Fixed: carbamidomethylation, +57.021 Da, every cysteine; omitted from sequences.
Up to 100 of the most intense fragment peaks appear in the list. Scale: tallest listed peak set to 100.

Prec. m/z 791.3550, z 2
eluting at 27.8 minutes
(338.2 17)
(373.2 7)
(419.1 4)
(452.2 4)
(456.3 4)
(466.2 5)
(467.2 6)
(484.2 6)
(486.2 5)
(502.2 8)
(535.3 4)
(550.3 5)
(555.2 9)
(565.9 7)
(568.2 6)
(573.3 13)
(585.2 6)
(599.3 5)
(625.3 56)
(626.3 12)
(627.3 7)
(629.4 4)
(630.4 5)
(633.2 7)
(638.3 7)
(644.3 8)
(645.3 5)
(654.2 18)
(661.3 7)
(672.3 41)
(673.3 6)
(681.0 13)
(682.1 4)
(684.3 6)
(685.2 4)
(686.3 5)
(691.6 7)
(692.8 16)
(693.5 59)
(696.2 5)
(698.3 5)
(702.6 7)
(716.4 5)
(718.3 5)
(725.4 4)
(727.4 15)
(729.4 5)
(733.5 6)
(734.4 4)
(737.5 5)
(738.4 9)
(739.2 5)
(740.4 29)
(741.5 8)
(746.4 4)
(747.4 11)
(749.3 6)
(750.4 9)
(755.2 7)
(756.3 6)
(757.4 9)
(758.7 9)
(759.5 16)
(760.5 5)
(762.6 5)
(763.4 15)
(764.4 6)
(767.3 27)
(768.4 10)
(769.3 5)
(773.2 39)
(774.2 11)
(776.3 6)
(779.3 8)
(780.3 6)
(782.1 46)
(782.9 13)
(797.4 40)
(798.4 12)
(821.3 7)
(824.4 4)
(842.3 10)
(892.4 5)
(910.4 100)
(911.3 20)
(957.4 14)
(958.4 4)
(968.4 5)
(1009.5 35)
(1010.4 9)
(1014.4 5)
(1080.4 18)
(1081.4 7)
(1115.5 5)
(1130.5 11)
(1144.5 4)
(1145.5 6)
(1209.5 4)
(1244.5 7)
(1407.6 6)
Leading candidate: EDQEAVLGDGTEYR - 99%
Formula: C65H100N18O28 | Monoisotopic mass: 1580.6954 Da | Share of listed intensity explained: 57% | Backbone bonds with an ion: 11 of 13 | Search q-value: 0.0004 | Termini: one end was not made by the enzyme | Order not fixed by the main ion series: E1-Q3
Fragment matches: 910.4: y8+ | 625.3: y5+ | 782.1: parent-H2O++ | 672.3: b6+ | 797.4: y7+ | 1009.5: y9+ | 740.4: y6+ | 767.3: b7-H2O+ | 911.3: y8+ isotope | 654.2: b6-H2O+ | 1080.4: y10+ | 338.2: y2+ | 957.4: b9+ | 573.3: b5+ | 626.3: y5+ isotope | 798.4: y7+ isotope | 842.3: b8+ | 768.4: b7-H2O+ isotope | 1010.4: y9+ isotope | 757.4: a7+ | 555.2: b5-H2O+ | 502.2: b4+ | 779.3: y7-H2O+ | 644.3: a6+ | 741.5: y6+ isotope | 1081.4: y10+ isotope | 1244.5: b12+ | 373.2: b3+ | 467.2: y3+ | 1407.6: b13+ | 673.3: b6+ isotope | 484.2: b4-H2O+ | 568.2: y4+ | 1115.5: b11+ | 550.3: y4-H2O+ | 1014.4: b10+ | 892.4: y8-H2O+ | 958.4: b9+ isotope | 1209.5: y11+ | 824.4: b8-H2O+

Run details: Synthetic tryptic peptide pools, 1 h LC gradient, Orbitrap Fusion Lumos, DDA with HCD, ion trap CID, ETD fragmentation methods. Sample details: run type: standard; material: synthetic tryptic peptide pool. The experiment used CID for fragmentation. Fragment tolerance: 0.5 m/z. Source: synthetic peptides.